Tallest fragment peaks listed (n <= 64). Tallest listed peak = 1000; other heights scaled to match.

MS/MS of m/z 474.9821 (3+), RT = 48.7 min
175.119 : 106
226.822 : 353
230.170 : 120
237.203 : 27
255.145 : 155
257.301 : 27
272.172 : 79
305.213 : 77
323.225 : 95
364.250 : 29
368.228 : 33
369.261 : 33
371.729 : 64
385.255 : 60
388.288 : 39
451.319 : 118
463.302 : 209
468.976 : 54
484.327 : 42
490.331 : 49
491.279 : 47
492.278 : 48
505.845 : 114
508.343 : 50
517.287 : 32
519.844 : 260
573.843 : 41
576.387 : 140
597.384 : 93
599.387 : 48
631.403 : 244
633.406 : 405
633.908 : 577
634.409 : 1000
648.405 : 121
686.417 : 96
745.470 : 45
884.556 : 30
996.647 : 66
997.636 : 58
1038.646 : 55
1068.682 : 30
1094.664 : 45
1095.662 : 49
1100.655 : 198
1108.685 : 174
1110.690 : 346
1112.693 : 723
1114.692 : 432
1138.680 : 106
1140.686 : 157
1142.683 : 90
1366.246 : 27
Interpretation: [+304.2071]-K[+304.2071]STILPR [0.65]; [+304.2071]-K[+304.2071]STLLPR [0.35]
I/L variants: identical fragment masses.
Measured neutral mass: 1421.924 Da
Ion assignments under the best match: 175.119 (y1), 255.145 (y2-NH3), 272.172 (y2), 305.213 (tag ion), 368.228 (y3-NH3), 369.261 (b1^2), 385.255 (y3), 463.302 (b3^2), 468.976 (prec-H2O^3), 519.844 (b4^2), 576.387 (b5^2), 599.387 (y5), 686.417 (y6)

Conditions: The peptides come from proteins digested with trypsin. Spectrometer: Orbitrap Fusion Lumos.